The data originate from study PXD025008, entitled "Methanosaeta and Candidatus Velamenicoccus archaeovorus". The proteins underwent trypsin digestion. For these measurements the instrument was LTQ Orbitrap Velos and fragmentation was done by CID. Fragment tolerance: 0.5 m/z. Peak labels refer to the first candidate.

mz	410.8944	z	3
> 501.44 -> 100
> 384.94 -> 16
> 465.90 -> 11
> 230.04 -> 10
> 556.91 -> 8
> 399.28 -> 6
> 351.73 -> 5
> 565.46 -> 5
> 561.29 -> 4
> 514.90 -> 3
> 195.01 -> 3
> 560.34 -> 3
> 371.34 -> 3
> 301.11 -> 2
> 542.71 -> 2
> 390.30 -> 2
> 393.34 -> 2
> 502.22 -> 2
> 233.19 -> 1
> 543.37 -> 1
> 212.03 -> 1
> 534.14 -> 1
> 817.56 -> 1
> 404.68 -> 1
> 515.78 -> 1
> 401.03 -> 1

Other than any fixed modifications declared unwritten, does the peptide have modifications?
No, none to report.

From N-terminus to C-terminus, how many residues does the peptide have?
It contains 12 residues.

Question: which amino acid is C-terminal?
Lysine [K].

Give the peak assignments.
560.34 -> y5, 351.73 -> y7++, 465.90 -> y9++, 501.44 -> y10++, 565.46 -> y11++, 230.04 -> b2, 301.11 -> b3

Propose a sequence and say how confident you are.
TQAIDAAGIKDK
Match probability: 0.99

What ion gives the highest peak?
The peak at m/z 501.44 is assigned to y10++, which represents the last 10 residues (AIDAAGIKDK), charge 2+.

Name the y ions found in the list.
y5, y7, y9, y10 and y11.